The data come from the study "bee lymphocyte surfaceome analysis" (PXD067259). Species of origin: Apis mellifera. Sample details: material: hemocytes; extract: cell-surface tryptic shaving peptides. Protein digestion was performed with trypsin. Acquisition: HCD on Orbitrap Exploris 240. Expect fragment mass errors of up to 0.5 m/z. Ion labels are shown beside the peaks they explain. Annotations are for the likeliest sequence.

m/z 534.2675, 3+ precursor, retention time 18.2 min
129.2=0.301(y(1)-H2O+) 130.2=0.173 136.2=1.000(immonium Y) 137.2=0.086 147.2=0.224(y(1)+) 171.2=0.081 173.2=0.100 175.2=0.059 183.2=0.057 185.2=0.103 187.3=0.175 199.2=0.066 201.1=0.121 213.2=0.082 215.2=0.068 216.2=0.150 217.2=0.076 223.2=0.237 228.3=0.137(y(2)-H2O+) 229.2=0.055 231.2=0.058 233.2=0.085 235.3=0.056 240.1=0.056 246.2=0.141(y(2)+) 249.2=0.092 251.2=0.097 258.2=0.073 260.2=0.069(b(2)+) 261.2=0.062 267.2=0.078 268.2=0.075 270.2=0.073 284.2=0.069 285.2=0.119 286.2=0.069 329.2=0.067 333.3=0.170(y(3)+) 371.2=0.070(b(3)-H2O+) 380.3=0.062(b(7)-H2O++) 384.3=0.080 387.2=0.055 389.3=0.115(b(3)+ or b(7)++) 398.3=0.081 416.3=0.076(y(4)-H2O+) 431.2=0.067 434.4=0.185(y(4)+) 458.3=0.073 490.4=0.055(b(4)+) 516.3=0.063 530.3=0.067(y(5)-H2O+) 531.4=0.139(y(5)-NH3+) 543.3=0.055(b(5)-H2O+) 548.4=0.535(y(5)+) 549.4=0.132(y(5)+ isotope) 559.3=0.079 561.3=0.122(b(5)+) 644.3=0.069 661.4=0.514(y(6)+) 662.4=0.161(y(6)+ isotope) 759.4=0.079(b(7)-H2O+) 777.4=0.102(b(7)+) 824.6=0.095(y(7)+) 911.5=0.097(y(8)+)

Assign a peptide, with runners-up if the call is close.
MKETAESYLNTSVK
Posterior probability: 99%

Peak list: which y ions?
y1, y2, y3, y4, y5, y6, y7 and y8.